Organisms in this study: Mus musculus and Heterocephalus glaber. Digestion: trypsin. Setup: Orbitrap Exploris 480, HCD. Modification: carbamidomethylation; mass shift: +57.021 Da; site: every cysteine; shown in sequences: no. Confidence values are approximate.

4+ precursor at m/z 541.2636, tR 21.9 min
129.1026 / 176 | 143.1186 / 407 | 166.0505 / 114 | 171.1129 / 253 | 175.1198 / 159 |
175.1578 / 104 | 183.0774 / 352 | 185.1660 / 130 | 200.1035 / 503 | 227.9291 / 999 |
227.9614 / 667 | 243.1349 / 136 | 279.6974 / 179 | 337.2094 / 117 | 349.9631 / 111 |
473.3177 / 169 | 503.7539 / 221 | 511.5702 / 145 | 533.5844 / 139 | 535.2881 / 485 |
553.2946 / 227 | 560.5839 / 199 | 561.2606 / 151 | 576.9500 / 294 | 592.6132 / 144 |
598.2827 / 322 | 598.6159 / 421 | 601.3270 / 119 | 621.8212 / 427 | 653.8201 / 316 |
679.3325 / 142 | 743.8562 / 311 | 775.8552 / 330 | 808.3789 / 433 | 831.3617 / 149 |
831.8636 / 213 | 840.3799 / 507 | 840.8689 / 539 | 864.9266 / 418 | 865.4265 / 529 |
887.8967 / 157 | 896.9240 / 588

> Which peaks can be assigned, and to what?
175.12: y(1) +R
279.70: y(4)(2+) +VKR
337.21: y(5)(2+) +D
503.75: y(8)(2+) +GM[Oxidation]E
653.82: y(10)(2+) +HY
775.86: y(12)(2+) +ED
840.38: y(13)(2+) +E
560.58: y(13)(3+)
896.92: y(14)(2+) +L
598.28: y(14)(3+)
200.10: b(2) +AQ
621.82: y(10)-CH4SO(2+)
743.86: y(12)-CH4SO(2+)
808.38: y(13)-CH4SO(2+)
831.36: y(13)-H2O(2+)
831.86: y(13)-NH3(2+)
864.93: y(14)-CH4SO(2+)
183.08: b(2)-NH3
598.62: y(14)(3+) M+1
865.43: y(14)-CH4SO(2+) M+1

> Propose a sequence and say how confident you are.
AQAVLEEDHYGM[Oxidation]EDVKRR
Assignment confidence: 99%